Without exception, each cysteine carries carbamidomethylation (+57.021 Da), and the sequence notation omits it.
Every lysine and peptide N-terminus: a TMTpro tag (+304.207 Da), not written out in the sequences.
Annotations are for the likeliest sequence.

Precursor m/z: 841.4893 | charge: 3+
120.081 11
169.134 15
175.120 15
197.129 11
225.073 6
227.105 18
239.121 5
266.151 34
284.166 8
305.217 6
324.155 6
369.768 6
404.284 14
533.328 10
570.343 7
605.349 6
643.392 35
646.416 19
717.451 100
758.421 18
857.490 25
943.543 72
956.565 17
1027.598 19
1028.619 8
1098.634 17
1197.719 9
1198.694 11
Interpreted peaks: [(175.120, "y1"), (643.392, "y7"), (758.421, "y8"), (857.490, "y9"), (956.565, "y10"), (1027.598, "y11"), (1098.634, "y12"), (404.284, "b1"), (533.328, "b2"), (646.416, "b3"), (717.451, "b4"), (943.543, "b6"), (169.134, "int. PV-28"), (197.129, "int. PV"), (227.105, "int. PE"), (324.155, "int. PEP"), (305.217, "intact tag")]
Candidates:
1) VELAPEPVSVVAAVVDGAVVAAR (0.99)
Mods: only the fixed ones
Monoisotopic mass: 2521.4440 Da
Mass error: +0.8 ppm
Matched intensity: 79%
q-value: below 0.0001
Precursor neutral mass: 2521.446 Da
Order taken from the database: P5-E6, P7-V11, G17-A22

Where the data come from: The sample originates from Mus musculus. Protease for the digest: trypsin. Which instrument? Orbitrap Fusion Lumos.